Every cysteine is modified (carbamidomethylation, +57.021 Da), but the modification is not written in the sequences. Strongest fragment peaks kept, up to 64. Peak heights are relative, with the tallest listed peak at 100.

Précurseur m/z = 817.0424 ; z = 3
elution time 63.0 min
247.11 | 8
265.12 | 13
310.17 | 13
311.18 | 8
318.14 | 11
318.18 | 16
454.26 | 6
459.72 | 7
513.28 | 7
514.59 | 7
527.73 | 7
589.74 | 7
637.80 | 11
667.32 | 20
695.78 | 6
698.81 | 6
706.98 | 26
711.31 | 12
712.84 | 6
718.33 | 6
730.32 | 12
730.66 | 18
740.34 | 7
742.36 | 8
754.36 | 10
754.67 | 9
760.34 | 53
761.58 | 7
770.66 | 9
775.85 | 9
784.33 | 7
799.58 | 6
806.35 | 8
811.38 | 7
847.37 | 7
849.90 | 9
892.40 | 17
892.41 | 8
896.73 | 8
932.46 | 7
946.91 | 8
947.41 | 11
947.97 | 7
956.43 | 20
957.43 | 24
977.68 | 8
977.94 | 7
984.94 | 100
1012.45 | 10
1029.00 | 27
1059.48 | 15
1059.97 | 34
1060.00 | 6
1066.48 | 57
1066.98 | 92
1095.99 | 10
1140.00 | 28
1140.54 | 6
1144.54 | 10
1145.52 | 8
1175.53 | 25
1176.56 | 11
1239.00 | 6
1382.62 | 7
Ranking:
* VAFYGQSFFEEEDGKEYIYK 0.90
Elemental formula: C116H157N23O36; Mass error: -4.4 ppm; Bond coverage: 9 of 19; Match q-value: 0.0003; Protein: Dedicator of cytokinesis protein 11 (DOCK11, Q5JSL3); Location: 1766-1785; Taxon: Homo sapiens; Precursor neutral mass: 2448.105 Da; Stretches of unproven order: S7-E10, E12-I18, Y19-K20
What each peak is:
247.11 | 8 none
265.12 | 13 none
310.17 | 13 y2
311.18 | 8 none
318.14 | 11 none
318.18 | 16 b3
454.26 | 6 none
459.72 | 7 none
513.28 | 7 none
514.59 | 7 none
527.73 | 7 none
589.74 | 7 none
637.80 | 11 none
667.32 | 20 none
695.78 | 6 none
698.81 | 6 none
706.98 | 26 none
711.31 | 12 none
712.84 | 6 none
718.33 | 6 none
730.32 | 12 none
730.66 | 18 none
740.34 | 7 none
742.36 | 8 none
754.36 | 10 none
754.67 | 9 none
760.34 | 53 y18³⁺
761.58 | 7 none
770.66 | 9 none
775.85 | 9 none
784.33 | 7 none
799.58 | 6 none
806.35 | 8 none
811.38 | 7 precursor-NH3³⁺
847.37 | 7 none
849.90 | 9 none
892.40 | 17 none
892.41 | 8 y14²⁺
896.73 | 8 none
932.46 | 7 none
946.91 | 8 none
947.41 | 11 y15-H2O²⁺
947.97 | 7 none
956.43 | 20 y15²⁺
957.43 | 24 none
977.68 | 8 none
977.94 | 7 none
984.94 | 100 y16²⁺
1012.45 | 10 none
1029.00 | 27 none
1059.48 | 15 none
1059.97 | 34 none
1060.00 | 6 none
1066.48 | 57 y17²⁺
1066.98 | 92 y17²⁺ 13C
1095.99 | 10 none
1140.00 | 28 y18²⁺
1140.54 | 6 none
1144.54 | 10 y9
1145.52 | 8 none
1175.53 | 25 y19²⁺
1176.56 | 11 b10
1239.00 | 6 none
1382.62 | 7 none

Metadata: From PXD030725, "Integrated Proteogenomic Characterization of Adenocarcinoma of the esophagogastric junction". Organism of origin: Homo sapiens. Experimental condition: material: esophagogastric junction tissue. Protease for the digest: trypsin. Measurements were performed with autoflex as the instrument.